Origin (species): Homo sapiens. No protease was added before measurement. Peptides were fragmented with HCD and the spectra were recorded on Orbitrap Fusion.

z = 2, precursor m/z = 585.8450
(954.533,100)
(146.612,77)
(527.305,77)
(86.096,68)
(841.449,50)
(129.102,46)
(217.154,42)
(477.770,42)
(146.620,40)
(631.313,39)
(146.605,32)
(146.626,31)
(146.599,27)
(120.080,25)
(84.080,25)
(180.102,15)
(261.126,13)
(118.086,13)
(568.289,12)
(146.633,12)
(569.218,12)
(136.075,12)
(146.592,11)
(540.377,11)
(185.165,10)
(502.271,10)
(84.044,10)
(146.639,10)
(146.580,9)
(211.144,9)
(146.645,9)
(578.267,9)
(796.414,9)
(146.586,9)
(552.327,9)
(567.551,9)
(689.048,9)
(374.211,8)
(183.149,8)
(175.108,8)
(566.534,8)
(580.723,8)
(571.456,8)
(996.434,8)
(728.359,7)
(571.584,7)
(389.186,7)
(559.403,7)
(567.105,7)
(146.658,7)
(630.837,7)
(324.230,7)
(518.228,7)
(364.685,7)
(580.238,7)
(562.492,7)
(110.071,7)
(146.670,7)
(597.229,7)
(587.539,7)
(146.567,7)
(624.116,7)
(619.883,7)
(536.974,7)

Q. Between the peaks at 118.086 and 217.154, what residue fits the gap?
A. The peaks are 99.068 apart, matching valine (V) with residue mass 99.068.

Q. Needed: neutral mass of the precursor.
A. 1169.675 Da; that is (m/z − 1.00728) times 2.

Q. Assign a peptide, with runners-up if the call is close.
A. LM[Oxidation]LQEPLLVV (very high, 99%)

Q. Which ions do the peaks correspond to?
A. {"imm E-H2O": 84.044, "imm L/I": 86.096, "y1": 118.086, "y2": 217.154, "b2": 261.126, "PLL internal": 324.230, "b3": 374.211, "M[Oxidation]LQ internal": 389.186, "b4": 502.271, "M[Oxidation]LQE internal": 518.228, "y5": 540.377, "b5": 631.313, "b6": 728.359, "b7": 841.449, "b8": 954.533}

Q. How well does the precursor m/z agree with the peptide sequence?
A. m/z (calc) = 585.8438; error = +2.1 ppm.

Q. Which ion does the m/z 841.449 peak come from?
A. The signal at m/z 841.449 corresponds to b7, namely the first 7 residues (LMLQEPL), charge 1+.